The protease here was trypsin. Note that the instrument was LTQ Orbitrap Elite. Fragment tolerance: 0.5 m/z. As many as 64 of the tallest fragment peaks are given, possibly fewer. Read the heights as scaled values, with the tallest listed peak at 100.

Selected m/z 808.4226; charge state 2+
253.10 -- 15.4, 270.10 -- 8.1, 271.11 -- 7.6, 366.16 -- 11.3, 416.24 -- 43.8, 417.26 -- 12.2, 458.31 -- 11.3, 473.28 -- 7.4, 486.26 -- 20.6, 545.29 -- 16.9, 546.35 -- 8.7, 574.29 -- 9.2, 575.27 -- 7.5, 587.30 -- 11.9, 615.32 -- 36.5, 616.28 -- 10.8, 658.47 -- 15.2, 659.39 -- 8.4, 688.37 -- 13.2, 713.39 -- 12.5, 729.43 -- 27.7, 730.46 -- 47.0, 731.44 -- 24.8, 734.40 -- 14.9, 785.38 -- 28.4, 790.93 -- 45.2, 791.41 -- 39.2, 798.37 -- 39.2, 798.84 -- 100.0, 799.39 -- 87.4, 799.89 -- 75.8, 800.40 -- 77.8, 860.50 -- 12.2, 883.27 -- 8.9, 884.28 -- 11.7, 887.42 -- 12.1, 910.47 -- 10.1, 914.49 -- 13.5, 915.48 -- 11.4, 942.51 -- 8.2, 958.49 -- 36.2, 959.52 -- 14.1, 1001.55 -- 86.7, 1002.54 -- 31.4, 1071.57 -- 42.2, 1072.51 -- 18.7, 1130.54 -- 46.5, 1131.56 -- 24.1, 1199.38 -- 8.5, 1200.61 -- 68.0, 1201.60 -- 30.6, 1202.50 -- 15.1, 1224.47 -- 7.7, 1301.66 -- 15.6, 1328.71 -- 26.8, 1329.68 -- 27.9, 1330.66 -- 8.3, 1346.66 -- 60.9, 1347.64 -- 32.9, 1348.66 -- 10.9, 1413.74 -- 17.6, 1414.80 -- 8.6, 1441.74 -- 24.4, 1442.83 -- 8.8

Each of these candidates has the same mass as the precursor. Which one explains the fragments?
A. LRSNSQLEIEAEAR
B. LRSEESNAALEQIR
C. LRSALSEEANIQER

The answer is LRSEESNAALEQIR, option B. The b and y ion matches total 6 for A, 18 for B and 7 for C.

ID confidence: 99%
Interpreted peaks:
b2-17	253.10
b2	270.10
y3	416.24
y3 iso1	417.26
a4	458.31
b4	486.26
y4	545.29
a5	587.30
b5	615.32
b5 iso1	616.28
y5	658.47
y5 iso1	659.39
y6	729.43
b7-18	798.37
prec-18^2+	799.39
b8	887.42
y8	914.49
b9	958.49
b9 iso1	959.52
y9	1001.55
y9 iso1	1002.54
b10	1071.57
b10 iso1	1072.51
y10	1130.54
y10 iso1	1131.56
b11	1200.61
b11 iso1	1201.60
b12	1328.71
y12-17	1329.68
y12-17 iso1	1330.66
y12	1346.66
y12 iso1	1347.64
a13	1413.74
b13	1441.74
b13 iso1	1442.83